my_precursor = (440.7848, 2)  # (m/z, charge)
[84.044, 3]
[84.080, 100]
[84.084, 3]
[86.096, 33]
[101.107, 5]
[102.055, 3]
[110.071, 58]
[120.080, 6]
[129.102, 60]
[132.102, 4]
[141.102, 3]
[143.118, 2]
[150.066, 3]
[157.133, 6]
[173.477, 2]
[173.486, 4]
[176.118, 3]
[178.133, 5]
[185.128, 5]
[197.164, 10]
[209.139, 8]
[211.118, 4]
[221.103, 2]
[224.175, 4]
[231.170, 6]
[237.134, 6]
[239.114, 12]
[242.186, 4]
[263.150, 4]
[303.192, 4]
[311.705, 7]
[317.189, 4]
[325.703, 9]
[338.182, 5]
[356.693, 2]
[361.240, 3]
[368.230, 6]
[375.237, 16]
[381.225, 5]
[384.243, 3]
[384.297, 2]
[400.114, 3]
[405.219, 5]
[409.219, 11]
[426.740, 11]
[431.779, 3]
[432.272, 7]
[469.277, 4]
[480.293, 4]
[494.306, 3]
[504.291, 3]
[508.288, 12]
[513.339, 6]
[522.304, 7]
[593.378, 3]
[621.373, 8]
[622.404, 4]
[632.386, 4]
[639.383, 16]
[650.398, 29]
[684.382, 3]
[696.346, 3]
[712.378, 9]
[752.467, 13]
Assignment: KLGITHVL - 99%
Modified residues: none
Formula: C41H73N11O10
Theoretical neutral mass: 879.5542 Da
Intensity explained: 59%
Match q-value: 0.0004
Order not shown by the fragments: G3-I4
Annotated peaks: 132.10 is y1+, 231.17 is y2+, 368.23 is y3+, 469.28 is y4+, 639.38 is y6+, 752.47 is y7+, 242.19 is b2+, 513.34 is b5+, 650.40 is b6+, 325.70 is b6++, 375.24 is b7++, 621.37 is y6-H2O+, 224.18 is b2-H2O+, 632.39 is b6-H2O+, 317.19 is b6-NH3++, 101.11 is a1+, 622.40 is a6+, 431.78 is parent-H2O++, 432.27 is parent-NH3++, 338.18 is int(THV), 409.22 is int(GITH), 84.08 is imm(K-NH3), 86.10 is imm(L/I), 110.07 is imm(H)

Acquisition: The sample was sourced from Homo sapiens. The sample: run type: fraction series; strain: SK-N-MC expressing HLA-A*02:01; material: cells; health: Ewing sarcoma; treatment: interferon gamma; dose: 100 IU/mL; time: 24 h; extract: HLA class I peptides (bb7.2 immunoprecipitation); fraction: 10. The peptides were analyzed without enzymatic digestion. How were the spectra acquired? On Orbitrap Fusion, using HCD.